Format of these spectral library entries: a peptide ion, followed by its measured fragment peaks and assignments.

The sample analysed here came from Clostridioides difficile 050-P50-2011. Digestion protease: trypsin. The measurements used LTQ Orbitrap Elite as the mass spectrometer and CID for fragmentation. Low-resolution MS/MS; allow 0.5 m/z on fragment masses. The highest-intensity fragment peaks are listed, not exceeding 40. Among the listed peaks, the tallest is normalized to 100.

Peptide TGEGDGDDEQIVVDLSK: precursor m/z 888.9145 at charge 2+
347.3: 20% y3
442.3: 25% b5-H2O
462.3: 76% y4
463.3: 19% y4 13C
561.4: 62% y5
660.4: 100% y6
661.3: 19% y6 13C
742.4: 24%
743.5: 18%
760.8: 19%
773.5: 39% y7
810.2: 26% y15(2+)
830.4: 30%
867.1: 20%
870.7: 41%
871.6: 47%
901.6: 19% y8
942.6: 21%
974.7: 18%
1004.4: 31% b10
1015.6: 22%
1030.8: 27% y9
1033.6: 36%
1034.4: 72%
1035.6: 23%
1048.0: 20%
1100.5: 18% b11-NH3
1117.5: 47% b11
1118.5: 23% b11 13C
1134.0: 31%
1134.7: 26%
1145.7: 53% y10
1198.6: 31% b12-H2O
1216.7: 24% b12
1315.7: 53% b13
1316.6: 19% b13 13C
1317.8: 64% y12
1318.9: 29% y12 13C
1432.5: 21% y13
1490.7: 26%
Conf.: 0.99

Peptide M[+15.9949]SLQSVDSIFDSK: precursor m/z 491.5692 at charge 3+
219.2: 10%
234.2: 9% y2
322.6: 14%
363.3: 10%
364.4: 10%
406.4: 10% y7(2+)
428.9: 36%
431.0: 19%
439.3: 13%
446.3: 11%
447.0: 65% y8-H2O(2+)
448.1: 17%
450.5: 11%
455.7: 24% y8(2+)
458.8: 11%
463.3: 17%
464.4: 20%
466.4: 25%
468.5: 10%
470.0: 9%
471.0: 21%
473.3: 94%
474.4: 100%
475.3: 35%
476.3: 10%
477.1: 11%
479.9: 86%
482.0: 63%
483.0: 42%
496.4: 9% y4
534.1: 14%
563.4: 14% b5 or y10(2+)
609.4: 21% y5
613.1: 9%
614.9: 13%
629.6: 13%
630.6: 12%
719.6: 9%
793.4: 10%
811.5: 18% y7
Conf.: 0.98